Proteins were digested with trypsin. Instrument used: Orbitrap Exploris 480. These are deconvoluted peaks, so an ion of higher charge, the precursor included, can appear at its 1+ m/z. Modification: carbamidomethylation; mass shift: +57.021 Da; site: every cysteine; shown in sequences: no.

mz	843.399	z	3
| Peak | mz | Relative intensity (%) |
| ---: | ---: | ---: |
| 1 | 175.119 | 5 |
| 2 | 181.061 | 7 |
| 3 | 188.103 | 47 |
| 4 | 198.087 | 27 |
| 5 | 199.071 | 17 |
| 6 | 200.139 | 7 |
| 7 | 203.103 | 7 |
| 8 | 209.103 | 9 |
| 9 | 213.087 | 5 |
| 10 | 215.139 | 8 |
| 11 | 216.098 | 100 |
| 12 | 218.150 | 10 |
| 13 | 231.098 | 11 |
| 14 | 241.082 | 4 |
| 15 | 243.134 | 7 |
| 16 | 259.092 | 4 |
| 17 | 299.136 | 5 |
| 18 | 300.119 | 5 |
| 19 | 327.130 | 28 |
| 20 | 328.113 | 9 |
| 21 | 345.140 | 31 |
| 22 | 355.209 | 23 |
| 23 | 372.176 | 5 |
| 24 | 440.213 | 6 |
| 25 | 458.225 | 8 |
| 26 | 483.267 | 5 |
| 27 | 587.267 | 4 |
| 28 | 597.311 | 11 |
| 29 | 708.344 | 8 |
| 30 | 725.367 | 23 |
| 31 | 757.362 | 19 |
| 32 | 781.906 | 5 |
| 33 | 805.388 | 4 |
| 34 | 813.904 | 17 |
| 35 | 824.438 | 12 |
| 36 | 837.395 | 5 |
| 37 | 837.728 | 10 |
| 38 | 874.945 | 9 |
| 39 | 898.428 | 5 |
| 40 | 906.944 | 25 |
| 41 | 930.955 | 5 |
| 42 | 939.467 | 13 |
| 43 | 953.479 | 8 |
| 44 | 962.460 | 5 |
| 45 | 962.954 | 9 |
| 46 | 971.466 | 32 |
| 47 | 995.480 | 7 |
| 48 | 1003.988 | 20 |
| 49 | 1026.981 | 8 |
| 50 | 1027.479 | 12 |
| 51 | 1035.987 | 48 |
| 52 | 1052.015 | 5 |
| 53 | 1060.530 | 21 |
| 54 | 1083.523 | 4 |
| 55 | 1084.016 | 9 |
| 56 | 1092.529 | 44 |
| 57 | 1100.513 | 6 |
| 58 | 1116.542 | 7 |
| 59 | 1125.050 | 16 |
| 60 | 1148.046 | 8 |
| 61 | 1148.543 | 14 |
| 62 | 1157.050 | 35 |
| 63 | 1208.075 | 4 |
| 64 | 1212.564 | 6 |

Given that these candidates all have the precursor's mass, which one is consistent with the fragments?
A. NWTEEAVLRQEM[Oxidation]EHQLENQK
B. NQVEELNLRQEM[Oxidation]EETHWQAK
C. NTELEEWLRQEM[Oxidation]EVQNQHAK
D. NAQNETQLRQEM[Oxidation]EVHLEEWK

Answer: C
Matched b and y ions stand at 0 for A, 1 for B, 19 for C and 0 for D.

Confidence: 0.99
Fragment ions: 216.098 = b2, 1035.987 = y16^2, 188.103 = a2, 1092.529 = y17^2, 1157.050 = y18^2, 971.466 = y15^2, 345.140 = b3, 327.130 = b3-18, 198.087 = b2-18, 906.944 = y14^2, 355.209 = y3, 725.367 = y6, 1060.530 = y17-64^2, 1003.988 = y16-64^2, 757.362 = y12^2, 199.071 = b2-17, 813.904 = y13^2, 1125.050 = y18-64^2, 1148.543 = y18-17^2, 939.467 = y15-64^2, 824.438 = y7, 1027.479 = y16-17^2, 597.311 = y5, 231.098 = int TE, 218.150 = y2, 837.728 = p-17^3, 874.945 = y14-64^2, 209.103 = int HA, 328.113 = b3-17, 1084.016 = y17-17^2, 962.954 = y15-17^2, 1026.981 = y16-18^2, 458.225 = b4, 953.479 = y8, 215.139 = int EL-28, 1148.046 = y18-18^2, 708.344 = y6-17, 243.134 = int EL, 203.103 = int TE-28, 200.139 = y2-18, 1100.513 = y9, 440.213 = b4-18, 837.395 = p-18^3, 962.460 = y15-18^2, 372.176 = int ELE, 898.428 = y14-17^2, 213.087 = int TE-18, 781.906 = y13-64^2, 483.267 = y4, 587.267 = b5, 805.388 = y13-17^2, 1083.523 = y17-18^2, 241.082 = int EE-18, 259.092 = int EE